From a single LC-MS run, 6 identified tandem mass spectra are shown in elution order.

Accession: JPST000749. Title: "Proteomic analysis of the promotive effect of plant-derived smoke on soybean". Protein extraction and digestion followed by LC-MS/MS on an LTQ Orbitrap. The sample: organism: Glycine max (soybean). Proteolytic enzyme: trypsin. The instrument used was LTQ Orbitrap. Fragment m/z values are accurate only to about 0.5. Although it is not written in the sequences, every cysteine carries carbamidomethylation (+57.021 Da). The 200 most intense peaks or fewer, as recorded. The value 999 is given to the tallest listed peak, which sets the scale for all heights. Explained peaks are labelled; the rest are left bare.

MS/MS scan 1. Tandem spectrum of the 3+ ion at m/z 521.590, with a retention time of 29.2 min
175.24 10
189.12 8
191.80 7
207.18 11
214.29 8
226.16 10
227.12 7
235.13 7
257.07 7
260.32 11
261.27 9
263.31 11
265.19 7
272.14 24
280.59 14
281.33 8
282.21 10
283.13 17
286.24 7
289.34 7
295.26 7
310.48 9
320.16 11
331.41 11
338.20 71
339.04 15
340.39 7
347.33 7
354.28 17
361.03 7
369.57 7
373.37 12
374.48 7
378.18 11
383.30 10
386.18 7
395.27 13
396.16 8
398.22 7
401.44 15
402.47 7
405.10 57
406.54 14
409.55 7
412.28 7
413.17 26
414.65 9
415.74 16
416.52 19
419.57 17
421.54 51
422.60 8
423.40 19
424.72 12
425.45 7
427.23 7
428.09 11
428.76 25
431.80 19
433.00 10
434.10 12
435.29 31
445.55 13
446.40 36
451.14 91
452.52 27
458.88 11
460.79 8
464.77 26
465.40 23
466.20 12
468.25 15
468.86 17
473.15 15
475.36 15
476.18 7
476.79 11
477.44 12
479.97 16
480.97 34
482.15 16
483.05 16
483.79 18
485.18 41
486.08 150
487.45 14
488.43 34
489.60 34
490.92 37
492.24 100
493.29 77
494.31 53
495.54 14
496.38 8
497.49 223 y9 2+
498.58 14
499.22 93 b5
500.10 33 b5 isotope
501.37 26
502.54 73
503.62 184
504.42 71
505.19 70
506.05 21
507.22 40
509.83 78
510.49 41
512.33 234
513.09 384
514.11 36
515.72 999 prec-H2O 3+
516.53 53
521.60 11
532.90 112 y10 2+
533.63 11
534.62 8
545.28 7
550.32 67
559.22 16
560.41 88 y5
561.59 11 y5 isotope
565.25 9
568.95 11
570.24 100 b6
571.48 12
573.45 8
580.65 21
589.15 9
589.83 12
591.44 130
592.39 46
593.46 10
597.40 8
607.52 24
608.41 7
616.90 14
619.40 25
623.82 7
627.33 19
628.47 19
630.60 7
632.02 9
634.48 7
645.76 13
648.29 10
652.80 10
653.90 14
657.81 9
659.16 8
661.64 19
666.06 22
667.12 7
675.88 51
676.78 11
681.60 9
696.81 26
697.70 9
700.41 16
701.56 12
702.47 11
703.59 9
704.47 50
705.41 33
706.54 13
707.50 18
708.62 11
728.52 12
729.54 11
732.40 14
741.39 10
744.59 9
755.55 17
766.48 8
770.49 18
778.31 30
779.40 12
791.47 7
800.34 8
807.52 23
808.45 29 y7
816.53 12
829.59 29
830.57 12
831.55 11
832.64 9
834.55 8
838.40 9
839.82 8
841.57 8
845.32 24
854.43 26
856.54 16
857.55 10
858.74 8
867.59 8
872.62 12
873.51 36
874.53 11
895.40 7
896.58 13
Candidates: {"AADQIAGQTFNDVGR": "high"}
Theoretical neutral mass: 1561.7485 Da; Order not fixed by the main ion series: A1-I5, G7-Q8, T9-F10, N11-R15

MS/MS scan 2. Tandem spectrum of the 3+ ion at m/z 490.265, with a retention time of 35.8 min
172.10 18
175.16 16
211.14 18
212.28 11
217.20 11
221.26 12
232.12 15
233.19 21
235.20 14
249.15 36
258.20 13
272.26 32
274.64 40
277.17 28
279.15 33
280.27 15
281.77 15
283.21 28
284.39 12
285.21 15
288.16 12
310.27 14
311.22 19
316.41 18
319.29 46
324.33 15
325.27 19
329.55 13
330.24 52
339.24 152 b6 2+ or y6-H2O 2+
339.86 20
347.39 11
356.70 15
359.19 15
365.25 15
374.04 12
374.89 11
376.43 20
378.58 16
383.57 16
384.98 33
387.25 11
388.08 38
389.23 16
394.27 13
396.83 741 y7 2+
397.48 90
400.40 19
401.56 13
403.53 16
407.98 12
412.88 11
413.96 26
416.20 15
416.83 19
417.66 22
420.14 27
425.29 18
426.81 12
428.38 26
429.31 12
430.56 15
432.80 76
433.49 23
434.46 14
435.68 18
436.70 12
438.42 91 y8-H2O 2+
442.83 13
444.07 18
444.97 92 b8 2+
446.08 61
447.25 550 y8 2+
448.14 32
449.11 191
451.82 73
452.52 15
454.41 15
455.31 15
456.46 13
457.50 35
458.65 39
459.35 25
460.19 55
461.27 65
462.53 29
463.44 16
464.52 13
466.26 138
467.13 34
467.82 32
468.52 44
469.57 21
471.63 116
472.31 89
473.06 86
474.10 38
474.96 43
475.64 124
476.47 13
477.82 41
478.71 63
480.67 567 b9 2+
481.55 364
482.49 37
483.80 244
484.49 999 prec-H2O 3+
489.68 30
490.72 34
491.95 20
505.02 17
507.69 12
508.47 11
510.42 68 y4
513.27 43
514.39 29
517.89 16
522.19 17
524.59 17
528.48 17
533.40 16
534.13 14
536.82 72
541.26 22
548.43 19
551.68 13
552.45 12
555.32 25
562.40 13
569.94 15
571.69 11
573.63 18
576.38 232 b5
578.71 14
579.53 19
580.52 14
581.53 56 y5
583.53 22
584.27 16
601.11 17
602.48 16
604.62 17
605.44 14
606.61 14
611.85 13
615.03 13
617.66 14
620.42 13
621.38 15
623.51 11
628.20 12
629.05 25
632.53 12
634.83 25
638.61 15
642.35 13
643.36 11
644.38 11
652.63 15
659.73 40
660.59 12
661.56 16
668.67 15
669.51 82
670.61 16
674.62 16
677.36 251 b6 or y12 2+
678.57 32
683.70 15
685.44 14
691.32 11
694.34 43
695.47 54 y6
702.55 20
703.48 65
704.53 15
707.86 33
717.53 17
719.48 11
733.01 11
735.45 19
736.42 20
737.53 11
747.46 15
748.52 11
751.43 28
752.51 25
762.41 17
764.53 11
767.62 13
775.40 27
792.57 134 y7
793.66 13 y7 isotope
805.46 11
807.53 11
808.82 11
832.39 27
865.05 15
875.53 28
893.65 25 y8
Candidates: {"DPHLITPNALSYK": "high"}
Theoretical neutral mass: 1467.7722 Da; Order not fixed by the main ion series: D1-I5, L10-K13

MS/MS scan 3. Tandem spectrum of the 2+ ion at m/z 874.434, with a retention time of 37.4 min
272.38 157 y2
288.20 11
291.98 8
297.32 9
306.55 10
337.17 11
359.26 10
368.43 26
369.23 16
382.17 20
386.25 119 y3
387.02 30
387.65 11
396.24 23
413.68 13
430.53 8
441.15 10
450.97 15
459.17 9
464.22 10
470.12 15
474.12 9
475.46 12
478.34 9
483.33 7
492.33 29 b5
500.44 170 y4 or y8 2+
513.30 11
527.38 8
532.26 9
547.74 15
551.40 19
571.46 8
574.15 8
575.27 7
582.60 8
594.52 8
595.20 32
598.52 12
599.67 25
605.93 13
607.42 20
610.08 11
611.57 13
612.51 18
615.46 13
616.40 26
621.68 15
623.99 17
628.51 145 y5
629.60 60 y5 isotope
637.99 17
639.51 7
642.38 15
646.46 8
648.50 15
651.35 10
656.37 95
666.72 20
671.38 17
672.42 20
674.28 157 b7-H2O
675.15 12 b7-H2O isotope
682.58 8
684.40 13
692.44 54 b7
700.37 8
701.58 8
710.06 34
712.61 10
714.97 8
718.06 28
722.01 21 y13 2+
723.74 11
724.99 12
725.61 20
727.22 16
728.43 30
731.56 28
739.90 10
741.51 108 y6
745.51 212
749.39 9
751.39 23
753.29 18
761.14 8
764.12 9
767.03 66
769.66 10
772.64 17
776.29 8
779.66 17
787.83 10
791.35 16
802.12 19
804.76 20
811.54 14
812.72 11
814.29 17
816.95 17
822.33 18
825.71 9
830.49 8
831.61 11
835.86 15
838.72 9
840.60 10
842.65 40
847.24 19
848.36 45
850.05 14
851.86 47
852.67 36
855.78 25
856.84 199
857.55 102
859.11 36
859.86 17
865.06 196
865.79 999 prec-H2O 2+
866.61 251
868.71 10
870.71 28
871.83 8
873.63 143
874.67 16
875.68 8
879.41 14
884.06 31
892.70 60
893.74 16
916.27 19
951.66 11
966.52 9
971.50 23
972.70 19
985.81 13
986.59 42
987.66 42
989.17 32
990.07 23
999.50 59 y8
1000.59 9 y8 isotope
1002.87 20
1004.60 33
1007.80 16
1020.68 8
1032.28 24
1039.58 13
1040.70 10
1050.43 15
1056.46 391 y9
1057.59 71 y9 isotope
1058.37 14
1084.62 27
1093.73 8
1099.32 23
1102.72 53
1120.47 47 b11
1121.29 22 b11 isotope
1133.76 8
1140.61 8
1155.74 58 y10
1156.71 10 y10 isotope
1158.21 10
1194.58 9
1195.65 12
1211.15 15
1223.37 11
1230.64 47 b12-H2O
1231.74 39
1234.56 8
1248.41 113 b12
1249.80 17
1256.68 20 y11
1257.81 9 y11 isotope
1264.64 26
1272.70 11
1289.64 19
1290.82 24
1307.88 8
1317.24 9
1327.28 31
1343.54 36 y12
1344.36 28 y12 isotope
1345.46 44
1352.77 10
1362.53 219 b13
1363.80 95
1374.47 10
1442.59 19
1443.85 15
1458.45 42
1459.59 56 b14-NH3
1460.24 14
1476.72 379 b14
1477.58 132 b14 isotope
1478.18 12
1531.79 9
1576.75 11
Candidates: {"GFTVSTVGEELQNNPR": "high"}
Theoretical neutral mass: 1746.8537 Da; Order not fixed by the main ion series: G1-T3, P15-R16

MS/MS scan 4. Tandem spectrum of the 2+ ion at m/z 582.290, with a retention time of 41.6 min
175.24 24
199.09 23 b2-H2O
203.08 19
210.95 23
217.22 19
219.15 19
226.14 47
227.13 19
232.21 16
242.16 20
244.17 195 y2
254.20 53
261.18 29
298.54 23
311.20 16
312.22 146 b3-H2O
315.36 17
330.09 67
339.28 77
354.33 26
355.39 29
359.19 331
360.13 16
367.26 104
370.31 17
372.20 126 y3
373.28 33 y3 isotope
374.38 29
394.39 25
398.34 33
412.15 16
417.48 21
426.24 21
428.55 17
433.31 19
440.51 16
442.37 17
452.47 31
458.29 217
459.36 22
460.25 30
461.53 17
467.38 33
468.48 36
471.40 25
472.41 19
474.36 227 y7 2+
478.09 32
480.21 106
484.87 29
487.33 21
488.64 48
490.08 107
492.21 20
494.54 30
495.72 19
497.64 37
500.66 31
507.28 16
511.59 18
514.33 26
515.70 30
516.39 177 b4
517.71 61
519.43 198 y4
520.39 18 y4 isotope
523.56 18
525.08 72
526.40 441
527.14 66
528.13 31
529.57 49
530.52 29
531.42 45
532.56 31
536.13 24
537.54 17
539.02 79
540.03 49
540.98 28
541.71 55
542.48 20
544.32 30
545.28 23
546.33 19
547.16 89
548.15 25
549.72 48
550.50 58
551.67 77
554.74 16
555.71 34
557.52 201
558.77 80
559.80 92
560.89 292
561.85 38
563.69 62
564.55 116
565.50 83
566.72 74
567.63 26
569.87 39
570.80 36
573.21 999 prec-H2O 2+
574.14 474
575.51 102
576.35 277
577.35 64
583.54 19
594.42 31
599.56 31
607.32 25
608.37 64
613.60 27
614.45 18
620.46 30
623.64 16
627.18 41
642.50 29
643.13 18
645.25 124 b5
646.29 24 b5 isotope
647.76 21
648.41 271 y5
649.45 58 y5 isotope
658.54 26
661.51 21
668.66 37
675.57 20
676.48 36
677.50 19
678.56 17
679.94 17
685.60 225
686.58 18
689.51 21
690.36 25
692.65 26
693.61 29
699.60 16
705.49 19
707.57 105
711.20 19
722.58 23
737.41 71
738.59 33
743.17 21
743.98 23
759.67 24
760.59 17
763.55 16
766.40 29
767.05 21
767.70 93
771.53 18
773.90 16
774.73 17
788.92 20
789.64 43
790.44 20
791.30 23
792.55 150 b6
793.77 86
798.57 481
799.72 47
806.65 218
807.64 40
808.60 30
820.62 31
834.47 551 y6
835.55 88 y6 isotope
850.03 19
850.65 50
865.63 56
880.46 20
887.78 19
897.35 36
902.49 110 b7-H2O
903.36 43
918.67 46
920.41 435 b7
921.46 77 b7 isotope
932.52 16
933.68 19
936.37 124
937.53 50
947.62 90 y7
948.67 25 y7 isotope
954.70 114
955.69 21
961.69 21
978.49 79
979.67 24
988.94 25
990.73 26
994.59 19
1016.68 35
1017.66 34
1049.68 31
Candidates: {"DTLWEFQPK": "high"}
Theoretical neutral mass: 1162.5659 Da; Order not fixed by the main ion series: D1-T2, P8-K9

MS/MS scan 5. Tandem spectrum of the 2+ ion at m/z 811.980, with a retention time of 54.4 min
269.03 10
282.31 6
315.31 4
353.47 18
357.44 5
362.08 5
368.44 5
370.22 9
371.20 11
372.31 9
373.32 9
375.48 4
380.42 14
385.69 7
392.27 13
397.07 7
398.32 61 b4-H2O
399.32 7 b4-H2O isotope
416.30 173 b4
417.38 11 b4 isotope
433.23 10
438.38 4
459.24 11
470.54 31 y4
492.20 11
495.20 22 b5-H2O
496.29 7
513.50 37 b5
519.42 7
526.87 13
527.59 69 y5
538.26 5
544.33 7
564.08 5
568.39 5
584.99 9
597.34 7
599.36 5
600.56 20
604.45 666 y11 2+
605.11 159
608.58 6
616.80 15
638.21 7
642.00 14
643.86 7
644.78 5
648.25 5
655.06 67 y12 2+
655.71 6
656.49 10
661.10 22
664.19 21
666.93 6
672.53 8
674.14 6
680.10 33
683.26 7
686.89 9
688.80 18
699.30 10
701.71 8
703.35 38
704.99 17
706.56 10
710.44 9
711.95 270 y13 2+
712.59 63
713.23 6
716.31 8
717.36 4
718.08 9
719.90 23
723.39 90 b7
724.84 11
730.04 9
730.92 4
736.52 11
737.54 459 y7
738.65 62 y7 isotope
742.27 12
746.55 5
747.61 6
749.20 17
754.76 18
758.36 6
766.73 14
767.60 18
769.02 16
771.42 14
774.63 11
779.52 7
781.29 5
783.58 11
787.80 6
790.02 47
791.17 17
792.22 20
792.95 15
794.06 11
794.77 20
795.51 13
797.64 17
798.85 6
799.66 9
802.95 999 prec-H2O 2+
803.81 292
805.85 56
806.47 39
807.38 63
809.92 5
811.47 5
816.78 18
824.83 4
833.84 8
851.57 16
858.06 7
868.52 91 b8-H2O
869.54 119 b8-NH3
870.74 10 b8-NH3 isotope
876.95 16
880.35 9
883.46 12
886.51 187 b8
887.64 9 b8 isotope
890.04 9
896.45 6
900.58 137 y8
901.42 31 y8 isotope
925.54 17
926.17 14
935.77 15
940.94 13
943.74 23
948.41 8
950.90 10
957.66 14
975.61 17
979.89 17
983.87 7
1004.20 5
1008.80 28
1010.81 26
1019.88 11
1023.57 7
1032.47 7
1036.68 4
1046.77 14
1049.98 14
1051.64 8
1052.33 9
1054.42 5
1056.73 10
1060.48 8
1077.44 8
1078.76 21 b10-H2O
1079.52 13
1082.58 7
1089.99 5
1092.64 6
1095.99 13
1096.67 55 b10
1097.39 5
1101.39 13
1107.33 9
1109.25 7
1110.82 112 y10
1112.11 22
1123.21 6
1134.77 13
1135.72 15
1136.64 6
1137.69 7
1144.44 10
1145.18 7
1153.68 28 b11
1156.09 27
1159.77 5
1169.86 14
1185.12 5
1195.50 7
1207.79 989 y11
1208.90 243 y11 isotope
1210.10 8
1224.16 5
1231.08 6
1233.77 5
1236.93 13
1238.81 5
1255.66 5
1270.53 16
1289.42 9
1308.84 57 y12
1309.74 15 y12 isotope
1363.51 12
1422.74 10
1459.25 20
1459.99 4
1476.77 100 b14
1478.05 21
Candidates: {"SINTPPLYPIGPLIK": "high"}
Theoretical neutral mass: 1621.9443 Da; Order not fixed by the main ion series: S1-I2, P6-L7, P9-I10, P12-I14

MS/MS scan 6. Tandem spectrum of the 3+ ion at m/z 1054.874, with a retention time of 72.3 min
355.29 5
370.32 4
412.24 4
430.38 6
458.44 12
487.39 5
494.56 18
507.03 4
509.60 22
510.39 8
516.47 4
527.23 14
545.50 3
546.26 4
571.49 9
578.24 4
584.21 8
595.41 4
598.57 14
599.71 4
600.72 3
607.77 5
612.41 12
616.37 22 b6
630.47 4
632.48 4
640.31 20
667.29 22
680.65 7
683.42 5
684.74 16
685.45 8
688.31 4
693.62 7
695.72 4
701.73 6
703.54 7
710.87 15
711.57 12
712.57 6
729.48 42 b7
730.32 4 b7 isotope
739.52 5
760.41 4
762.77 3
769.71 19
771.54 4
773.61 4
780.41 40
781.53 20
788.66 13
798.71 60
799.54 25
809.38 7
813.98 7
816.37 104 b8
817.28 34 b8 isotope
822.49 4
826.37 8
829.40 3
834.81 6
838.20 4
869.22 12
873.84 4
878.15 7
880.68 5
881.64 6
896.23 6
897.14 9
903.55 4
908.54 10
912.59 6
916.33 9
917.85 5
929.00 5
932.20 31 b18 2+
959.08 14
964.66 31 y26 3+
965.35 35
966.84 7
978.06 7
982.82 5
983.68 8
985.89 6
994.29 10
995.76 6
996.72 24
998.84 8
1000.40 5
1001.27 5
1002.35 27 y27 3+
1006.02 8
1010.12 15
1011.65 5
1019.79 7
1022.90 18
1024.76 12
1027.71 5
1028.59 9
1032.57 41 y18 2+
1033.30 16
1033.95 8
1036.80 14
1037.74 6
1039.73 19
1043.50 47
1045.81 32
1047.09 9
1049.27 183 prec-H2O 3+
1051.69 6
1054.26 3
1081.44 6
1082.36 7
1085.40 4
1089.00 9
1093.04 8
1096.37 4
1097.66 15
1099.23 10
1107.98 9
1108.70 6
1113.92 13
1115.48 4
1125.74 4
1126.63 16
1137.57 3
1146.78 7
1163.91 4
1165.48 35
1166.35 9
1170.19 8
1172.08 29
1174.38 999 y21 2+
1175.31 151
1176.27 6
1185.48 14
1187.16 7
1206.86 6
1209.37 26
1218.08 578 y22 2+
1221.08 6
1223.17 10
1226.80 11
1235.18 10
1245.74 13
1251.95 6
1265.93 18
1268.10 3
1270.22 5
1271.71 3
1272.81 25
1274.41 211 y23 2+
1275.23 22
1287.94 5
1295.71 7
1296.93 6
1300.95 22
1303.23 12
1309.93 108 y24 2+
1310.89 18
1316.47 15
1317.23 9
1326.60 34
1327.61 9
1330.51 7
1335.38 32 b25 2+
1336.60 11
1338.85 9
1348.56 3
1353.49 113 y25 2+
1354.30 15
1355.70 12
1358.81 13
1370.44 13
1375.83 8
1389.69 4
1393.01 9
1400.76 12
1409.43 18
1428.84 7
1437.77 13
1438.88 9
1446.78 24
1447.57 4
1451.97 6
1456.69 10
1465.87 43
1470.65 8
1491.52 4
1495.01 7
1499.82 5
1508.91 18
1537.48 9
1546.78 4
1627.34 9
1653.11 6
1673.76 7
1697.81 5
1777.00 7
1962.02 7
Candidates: {"ASIWSALSPSVQQASLHVDSEFQSLFISK": "high"}
Theoretical neutral mass: 3161.6033 Da; Order not fixed by the main ion series: A1-S2, P9-V11, Q12-V18, D19-L25, F26-K29